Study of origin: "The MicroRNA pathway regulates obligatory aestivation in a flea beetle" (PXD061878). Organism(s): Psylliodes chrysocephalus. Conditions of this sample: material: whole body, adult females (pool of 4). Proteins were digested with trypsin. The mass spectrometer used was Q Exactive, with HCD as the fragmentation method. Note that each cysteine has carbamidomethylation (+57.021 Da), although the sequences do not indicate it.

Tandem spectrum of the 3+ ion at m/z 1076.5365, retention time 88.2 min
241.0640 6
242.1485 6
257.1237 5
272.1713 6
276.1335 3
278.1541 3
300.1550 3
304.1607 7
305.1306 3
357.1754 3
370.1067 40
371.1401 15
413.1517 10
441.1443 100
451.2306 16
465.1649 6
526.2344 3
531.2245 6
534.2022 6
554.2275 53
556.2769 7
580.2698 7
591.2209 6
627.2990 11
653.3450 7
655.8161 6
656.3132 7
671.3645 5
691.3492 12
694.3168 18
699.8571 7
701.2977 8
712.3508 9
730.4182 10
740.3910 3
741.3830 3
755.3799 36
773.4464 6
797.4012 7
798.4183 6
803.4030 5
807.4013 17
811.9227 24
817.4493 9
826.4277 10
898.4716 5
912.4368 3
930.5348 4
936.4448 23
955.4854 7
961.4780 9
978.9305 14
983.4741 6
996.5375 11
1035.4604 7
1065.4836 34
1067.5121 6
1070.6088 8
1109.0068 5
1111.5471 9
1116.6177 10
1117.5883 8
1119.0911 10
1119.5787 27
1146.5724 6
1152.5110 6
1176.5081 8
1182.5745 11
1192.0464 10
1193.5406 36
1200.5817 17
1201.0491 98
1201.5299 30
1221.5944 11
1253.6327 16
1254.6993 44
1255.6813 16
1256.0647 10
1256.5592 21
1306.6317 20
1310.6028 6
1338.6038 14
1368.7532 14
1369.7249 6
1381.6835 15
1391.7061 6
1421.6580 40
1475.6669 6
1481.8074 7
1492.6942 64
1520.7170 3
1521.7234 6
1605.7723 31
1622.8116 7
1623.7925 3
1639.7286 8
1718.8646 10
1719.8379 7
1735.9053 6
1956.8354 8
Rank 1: AKPACQGLGIDAAQQLIADLQEELNEFER
Confidence: 0.99
Next best: -
Modifications: only the fixed ones
Calculated monoisotopic mass: 3226.5928 Da
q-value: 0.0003
Protein match: Talin-2 (PSYICH_LOCUS14856, A0A9P0D632)
Organism: Psylliodes chrysocephalus
Residues whose order the peaks leave open: A1-Q6, G9-I10, E28-R29
Annotated peaks:
mz,ion
300.16,internal-IDA
304.16,y2
357.18,b7^2+
451.23,y3
556.28,b11^2+
580.27,y4
656.31,b6
691.35,b14^2+
694.32,y5
755.38,b15^2+
803.40,y13^2+
807.40,y6
811.92,b16^2+
826.43,b8
936.44,y7
961.48,b19^2+
996.54,b10
1065.48,y8
1111.55,b11
1146.57,b22^2+
1176.51,y9-17
1182.57,b12
1193.54,y9
1253.63,b13
1306.63,y10
1381.68,b14
1421.66,y11
1475.67,y12-17
1492.69,y12
1605.77,y13
1622.81,b16
1718.86,y14
1735.91,b17